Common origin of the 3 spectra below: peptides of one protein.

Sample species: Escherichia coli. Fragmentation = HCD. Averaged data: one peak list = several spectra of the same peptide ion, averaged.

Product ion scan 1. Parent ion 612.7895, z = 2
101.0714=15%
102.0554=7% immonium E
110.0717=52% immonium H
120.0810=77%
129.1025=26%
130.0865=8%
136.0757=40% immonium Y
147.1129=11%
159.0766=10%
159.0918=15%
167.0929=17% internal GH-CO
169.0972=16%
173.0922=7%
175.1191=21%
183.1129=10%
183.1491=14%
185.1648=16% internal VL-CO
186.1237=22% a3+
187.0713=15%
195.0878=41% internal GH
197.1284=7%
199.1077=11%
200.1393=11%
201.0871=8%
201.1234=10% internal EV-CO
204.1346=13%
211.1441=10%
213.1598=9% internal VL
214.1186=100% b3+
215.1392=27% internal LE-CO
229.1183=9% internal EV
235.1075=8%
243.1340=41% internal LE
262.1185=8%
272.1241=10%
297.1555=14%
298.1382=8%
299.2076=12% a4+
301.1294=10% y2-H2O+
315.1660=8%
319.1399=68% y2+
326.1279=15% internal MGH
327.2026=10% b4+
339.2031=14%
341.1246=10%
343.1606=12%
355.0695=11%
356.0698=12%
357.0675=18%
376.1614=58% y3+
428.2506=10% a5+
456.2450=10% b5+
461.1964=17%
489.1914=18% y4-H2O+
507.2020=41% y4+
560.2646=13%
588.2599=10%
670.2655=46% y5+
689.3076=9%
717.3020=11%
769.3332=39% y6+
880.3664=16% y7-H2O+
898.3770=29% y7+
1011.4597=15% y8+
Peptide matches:
  GGVLEVYMGHY (99%)

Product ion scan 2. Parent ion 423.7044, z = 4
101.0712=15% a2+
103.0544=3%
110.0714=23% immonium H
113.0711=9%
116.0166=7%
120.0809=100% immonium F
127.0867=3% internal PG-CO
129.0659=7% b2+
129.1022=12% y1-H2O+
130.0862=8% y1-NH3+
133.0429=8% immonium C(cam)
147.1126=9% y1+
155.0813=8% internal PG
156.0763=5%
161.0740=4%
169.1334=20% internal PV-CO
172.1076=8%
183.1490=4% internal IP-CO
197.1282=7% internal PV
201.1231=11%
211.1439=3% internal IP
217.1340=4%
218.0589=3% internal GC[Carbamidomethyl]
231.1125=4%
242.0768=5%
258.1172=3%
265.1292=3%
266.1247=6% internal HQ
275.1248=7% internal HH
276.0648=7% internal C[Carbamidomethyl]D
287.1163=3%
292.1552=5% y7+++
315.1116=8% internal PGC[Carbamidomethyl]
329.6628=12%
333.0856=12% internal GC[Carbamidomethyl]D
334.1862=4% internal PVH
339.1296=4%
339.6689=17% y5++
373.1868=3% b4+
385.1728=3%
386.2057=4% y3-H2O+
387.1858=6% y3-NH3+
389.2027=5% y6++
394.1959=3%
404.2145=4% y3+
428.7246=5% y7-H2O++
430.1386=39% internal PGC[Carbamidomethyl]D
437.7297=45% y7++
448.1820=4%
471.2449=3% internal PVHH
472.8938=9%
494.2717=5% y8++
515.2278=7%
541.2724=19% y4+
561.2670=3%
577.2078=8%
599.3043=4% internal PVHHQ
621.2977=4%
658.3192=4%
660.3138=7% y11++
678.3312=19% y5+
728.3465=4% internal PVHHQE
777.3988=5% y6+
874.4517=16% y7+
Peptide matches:
  GAFPGC[Carbamidomethyl]DIPVHHQEK (99%)

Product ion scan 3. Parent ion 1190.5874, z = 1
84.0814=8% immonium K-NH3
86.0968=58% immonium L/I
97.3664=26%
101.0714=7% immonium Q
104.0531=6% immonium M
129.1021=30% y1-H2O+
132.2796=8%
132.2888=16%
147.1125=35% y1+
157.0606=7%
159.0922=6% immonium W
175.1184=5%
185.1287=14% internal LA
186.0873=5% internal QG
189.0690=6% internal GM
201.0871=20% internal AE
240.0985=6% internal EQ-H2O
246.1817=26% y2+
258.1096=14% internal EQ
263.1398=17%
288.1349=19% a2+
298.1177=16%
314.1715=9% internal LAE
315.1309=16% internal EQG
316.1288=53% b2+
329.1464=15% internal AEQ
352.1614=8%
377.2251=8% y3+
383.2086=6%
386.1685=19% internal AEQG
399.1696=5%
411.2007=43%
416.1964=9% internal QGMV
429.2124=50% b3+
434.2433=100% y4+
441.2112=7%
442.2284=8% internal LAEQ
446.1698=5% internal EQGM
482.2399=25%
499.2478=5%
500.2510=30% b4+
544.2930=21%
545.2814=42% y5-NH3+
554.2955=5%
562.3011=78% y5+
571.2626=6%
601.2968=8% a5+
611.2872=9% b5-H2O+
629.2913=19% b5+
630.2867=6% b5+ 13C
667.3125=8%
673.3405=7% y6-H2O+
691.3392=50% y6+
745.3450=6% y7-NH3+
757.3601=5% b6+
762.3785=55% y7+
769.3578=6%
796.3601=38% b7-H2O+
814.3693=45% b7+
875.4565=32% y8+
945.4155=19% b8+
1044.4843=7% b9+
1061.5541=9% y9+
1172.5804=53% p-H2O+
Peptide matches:
  EWLAEQGMVK (99%)

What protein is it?
Glucose-1-phosphatase (agp, P19926).

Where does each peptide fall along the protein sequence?
GGVLEVYMGHY (75-85), EWLAEQGMVK (88-97), GAFPGCDIPVHHQEK (127-141).

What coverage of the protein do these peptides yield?
36/413 residues (9%).